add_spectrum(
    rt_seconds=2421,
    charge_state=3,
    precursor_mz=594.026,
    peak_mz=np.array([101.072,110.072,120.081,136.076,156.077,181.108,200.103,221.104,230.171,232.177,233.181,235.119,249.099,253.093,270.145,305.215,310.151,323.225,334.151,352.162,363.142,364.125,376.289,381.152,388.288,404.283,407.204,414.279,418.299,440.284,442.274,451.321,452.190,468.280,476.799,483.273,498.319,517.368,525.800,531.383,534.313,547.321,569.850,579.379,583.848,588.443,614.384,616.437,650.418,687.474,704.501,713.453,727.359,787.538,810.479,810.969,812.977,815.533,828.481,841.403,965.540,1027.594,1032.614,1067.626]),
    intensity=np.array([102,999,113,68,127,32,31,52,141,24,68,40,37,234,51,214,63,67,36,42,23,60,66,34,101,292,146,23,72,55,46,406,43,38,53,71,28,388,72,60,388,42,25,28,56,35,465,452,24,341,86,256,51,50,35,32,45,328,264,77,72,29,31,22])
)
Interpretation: [TMTpro]-VLVAQHDVYK[TMTpro]
Match confidence: confident
Calculated monoisotopic mass: 1779.0540 Da
Explained intensity: 74%
Bond coverage: 9 of 9
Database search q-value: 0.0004
Peak annotations: 451.321: y1 | 614.384: y2 | 713.453: y3 | 828.481: y4 | 965.540: y5 | 483.273: y5^2+ | 404.283: b1 | 517.368: b2 | 616.437: b3 | 687.474: b4 | 815.533: b5 | 476.799: b6^2+ | 1067.626: b7 | 534.313: b7^2+ | 583.848: b8^2+ | 525.800: b7-17^2+ | 376.289: a1 | 588.443: a3 | 787.538: a5 | 200.103: internal AQ | 253.093: internal HD | 352.162: internal HDV | 381.152: internal QHD | 452.190: internal AQHD | 101.072: Imm-Q | 110.072: Imm-H | 136.076: Imm-Y | 305.215: intact tag

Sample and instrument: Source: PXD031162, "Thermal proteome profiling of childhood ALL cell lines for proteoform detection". Derived from Homo sapiens. Sample conditions: material: cells; health: childhood B cell precursor acute lymphoblastic leukemia; extract: soluble protein after heat treatment; fraction: 55. Proteins were proteolysed with trypsin. The measurements used Q Exactive HF as the mass spectrometer and HCD for fragmentation.